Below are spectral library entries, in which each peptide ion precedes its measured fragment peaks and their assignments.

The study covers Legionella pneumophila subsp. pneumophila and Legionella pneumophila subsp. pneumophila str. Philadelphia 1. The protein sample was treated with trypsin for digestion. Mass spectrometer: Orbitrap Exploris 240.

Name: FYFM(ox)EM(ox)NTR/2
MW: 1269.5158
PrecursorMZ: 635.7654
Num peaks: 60
120.081 100 Imm-F
129.102 5
136.076 76 Imm-Y
147.113 2
171.150 8
175.119 9 y1
183.149 4
199.145 4
203.119 3
211.145 4
214.086 14
219.148 3
228.137 2
231.113 6
276.166 5 y2
283.144 96 a2
294.180 3
295.110 5 internal FM(ox)
311.138 30 b2
373.184 2 y3-NH3
375.167 6 y6-CH4SO++
390.210 8 y3
407.165 4 y6++
416.701 7
423.226 3
424.152 3 internal FM(ox)E
448.697 18 y7-CH4SO++
458.203 6 b3
473.248 7 y4-CH4SO
480.694 10 y7++
481.203 6
498.236 2
530.236 4
537.245 8 y4
538.239 2
571.760 3
584.278 3
602.291 21 y5-CH4SO
603.753 3
609.146 2
648.272 3 y5-H2O
666.287 29 y5
685.326 15
722.299 3
732.290 2
749.320 31 y6-CH4SO
813.323 20 y6
814.340 7
815.368 2
832.392 39
896.391 58 y7-CH4SO
942.371 3 y7-H2O
960.395 28 y7
995.458 4
1059.457 7 y8-CH4SO
1060.437 4
1072.456 3
1073.436 6
1123.441 3
1172.494 3
Reliability: 0.99

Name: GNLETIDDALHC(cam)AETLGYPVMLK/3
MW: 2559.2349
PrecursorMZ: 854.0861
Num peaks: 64
120.080 10
127.050 20
129.102 58 y1-H2O
130.087 8 y1-NH3
136.076 18 Imm-Y
147.113 19 y1
155.045 21 b2-NH3
169.133 13 internal PV-CO
172.071 100 b2
175.119 9
187.144 11 internal TI-CO
197.129 15 internal PV
197.164 19
215.138 13 internal TI
228.134 7 internal NL
240.134 28
242.187 7 y2-H2O
243.133 18 internal LE
257.160 12 a3
260.197 15 y2
268.129 8 b3-NH3
285.155 34 b3
328.169 14 internal PVM
369.178 13
386.205 7 a4
391.238 24 y3
397.172 8 b4-NH3
414.198 7 b4
441.751 15
498.227 8
525.380 9
587.359 62 y5
750.423 11 y6
759.877 20 y13++
779.958 8
807.443 39 y7
851.939 7 y15++
882.491 13
888.975 13
909.949 8
920.529 12 y8
932.494 33
966.965 19 y17++
989.026 12
1000.540 8
1017.543 48
1021.570 15 y9
1023.508 14 y18++
1074.044 38
1102.602 39
1104.072 7
1126.482 12
1129.545 12 y20-H2O++
1138.551 16 y20++
1150.631 10
1159.141 45
1215.677 9
1216.177 14
1221.651 18 y11
1346.566 7
1381.684 27 y12
1397.635 8
1518.736 18 y13
1560.695 11
Reliability: 0.99

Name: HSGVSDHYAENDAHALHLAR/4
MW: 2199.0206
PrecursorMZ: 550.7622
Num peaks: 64
136.076 56 Imm-Y
175.119 32 y1
181.108 7 internal AH-CO
197.104 8 a2
209.103 25 internal AH
225.098 47 b2
235.108 6 internal YA
246.156 14 y2
248.654 16 y4++
294.182 7
340.713 7 y6++
346.658 15
351.651 17 b7-H2O++
359.241 22 y3
360.656 61 b7++
381.189 6 b4
409.243 37 y7++
428.188 7
433.184 9 b8-H2O++
442.189 17 b8++
444.760 42 y8++
468.224 7 b5
468.699 7 b9-H2O++
477.707 14 b9++
496.298 60 y4
498.212 6
498.547 8
501.872 6
507.543 17 b14+++
531.223 6 b15+++
534.259 6
539.933 11 y14+++
542.243 10
546.259 19 parent-H2O++++
546.510 26 parent-NH3++++
559.295 13 y10++
565.235 21 b6-H2O
583.247 73 b6
593.227 7
609.382 66 y5
614.815 8 y11-H2O++
623.818 16 y11++
638.255 6
639.253 7
647.757 14 b12-H2O++
650.826 8 y12-NH3++
656.763 51 b12++
659.335 59 y12++
659.658 14
678.783 7
680.420 100 y6
682.660 6
683.279 12 b13-H2O++
688.327 22 y19+++
692.284 27 b13++
702.297 10 b7-H2O
720.304 25 b7
732.357 7 y13-NH3++
740.868 40 y13++
809.402 6 y14++
817.484 28 y7
888.517 11 y8
1117.583 7 y10
1175.460 8
Reliability: 0.99

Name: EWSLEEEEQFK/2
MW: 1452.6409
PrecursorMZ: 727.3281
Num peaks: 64
120.080 12 Imm-F
129.102 12 y1-H2O
130.065 99
130.086 10 y1-NH3
132.081 16
136.075 20
139.050 6
147.113 18 y1
153.066 5
155.119 6
157.061 82
159.092 15 Imm-W
173.128 43 internal SL-CO
187.087 17
201.123 17 internal SL
240.098 9 internal EQ-H2O
241.081 14 internal EE-H2O
243.109 7
243.137 11
258.109 7 internal EQ
259.092 19 internal EE
268.093 9
270.123 48
280.108 18
288.134 83 a2
294.181 30 y2
298.118 64 b2-H2O
316.130 24 b2
330.167 9 internal SLE
344.196 7
357.154 11
367.140 18
369.141 7 internal EEQ-H2O
370.124 11 internal EEE-H2O
385.150 55 b3-H2O
387.148 11 internal EEQ
388.134 11 internal EEE
403.158 10 b3
404.230 12 y3-H2O
405.217 17 y3-NH3
422.240 24 y3
452.229 16
470.240 8
480.226 12
498.239 7 b4-H2O
516.193 6 internal EEEQ
533.270 10 y4-H2O
551.281 28 y4
630.269 5
645.250 6
667.408 5
680.324 36 y5
791.361 14 y6-H2O
792.351 12
809.366 79 y6
845.356 5
920.396 31 y7-H2O
938.408 99 y7
938.647 5
940.403 13
1051.494 42 y8
1120.517 6 y9-H2O
1121.518 10
1138.525 100 y9
Reliability: 0.99